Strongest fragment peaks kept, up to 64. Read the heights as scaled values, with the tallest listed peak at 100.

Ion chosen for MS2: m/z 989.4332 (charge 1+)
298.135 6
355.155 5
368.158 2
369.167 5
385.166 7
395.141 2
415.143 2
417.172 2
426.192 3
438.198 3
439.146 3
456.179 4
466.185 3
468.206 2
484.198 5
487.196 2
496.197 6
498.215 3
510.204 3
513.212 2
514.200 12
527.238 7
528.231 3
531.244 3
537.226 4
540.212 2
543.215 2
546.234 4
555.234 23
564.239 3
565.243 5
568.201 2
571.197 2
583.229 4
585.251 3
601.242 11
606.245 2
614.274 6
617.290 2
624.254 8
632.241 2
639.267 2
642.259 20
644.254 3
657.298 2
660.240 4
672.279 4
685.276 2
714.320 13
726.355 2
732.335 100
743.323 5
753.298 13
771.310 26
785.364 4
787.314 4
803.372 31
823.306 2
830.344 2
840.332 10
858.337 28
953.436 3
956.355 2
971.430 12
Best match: GEAPAESESL - 99%
Chemical formula: C40H64N10O19 | Calculated mass: 988.4349 Da | Mass error: -9.1 ppm | Matched intensity: 77% | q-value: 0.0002 | Source protein: DNA excision repair protein ERCC-5 (ERCC5, P28715) | Location: 691-700 | Taxon: Homo sapiens
Fragment matches: 298.14 (internal EAP), 355.16 (b4), 369.17 (internal EAPA), 385.17 (internal PAES), 426.19 (b5), 514.20 (internal PAESE), 527.24 (a6), 537.23 (b6-H2O), 546.23 (y5-H2O), 555.23 (b6), 564.24 (y5), 601.24 (internal PAESES), 614.27 (a7), 624.25 (b7-H2O), 642.26 (b7), 714.32 (y7-H2O), 732.34 (y7), 753.30 (b8-H2O), 771.31 (b8), 785.36 (y8-H2O), 803.37 (y8), 830.34 (a9), 840.33 (b9-H2O), 858.34 (b9), 971.43 (precursor-H2O)

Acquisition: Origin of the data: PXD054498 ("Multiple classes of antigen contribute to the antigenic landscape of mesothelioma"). In terms of species, the sample is from Homo sapiens. The sample: material: pleural effusion cells; clinical group: epithelioid malignant pleural mesothelioma; extract: HLA class I peptides (W6/32 immunoprecipitation). Enzyme field: none; sample not digested. For these measurements the instrument was Bruker Daltonics timsTOF series.